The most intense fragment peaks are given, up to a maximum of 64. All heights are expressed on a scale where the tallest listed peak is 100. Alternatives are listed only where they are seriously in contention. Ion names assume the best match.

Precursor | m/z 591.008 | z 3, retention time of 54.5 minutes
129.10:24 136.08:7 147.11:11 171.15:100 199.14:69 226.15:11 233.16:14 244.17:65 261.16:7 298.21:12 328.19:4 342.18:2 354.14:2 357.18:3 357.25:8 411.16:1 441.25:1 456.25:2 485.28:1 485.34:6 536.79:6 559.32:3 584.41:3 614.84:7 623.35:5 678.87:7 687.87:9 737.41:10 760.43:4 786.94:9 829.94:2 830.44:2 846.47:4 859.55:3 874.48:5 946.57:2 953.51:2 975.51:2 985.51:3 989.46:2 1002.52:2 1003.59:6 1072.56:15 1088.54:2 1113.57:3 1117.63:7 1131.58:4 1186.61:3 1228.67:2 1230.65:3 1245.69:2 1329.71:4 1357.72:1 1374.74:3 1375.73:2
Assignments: 147.11 [y1]; 244.17 [y2]; 357.25 [y3]; 485.34 [y4]; 584.41 [y5]; 859.55 [y7]; 946.57 [y8]; 1003.59 [y9]; 1117.63 [y10]; 559.32 [y10 2+]; 1245.69 [y11]; 623.35 [y11 2+]; 1374.74 [y12]; 687.87 [y12 2+]; 737.41 [y13 2+]; 786.94 [y14 2+]; 199.14 [b2]; 298.21 [b3]; 129.10 [y1-H2O]; 226.15 [y2-H2O]; 1228.67 [y11-NH3]; 614.84 [y11-NH3 2+]; 1357.72 [y12-NH3]; 678.87 [y12-H2O 2+]; 171.15 [a2]; 328.19 [internal VVE]; 357.18 [internal VEQ]; 456.25 [internal VVEQ]
Assignment: VVVVEQNGSFQVKIPK (confident)
Calculated mass: 1770.0040 Da; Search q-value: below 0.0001; Measured neutral mass: 1770.002 Da; Order not fixed by the main ion series: F10-Q11

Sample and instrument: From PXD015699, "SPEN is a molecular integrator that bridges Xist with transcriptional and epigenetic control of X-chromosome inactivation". Species: Mus musculus. For digestion, trypsin was used. Spectra were recorded on Q Exactive HF-X using HCD fragmentation.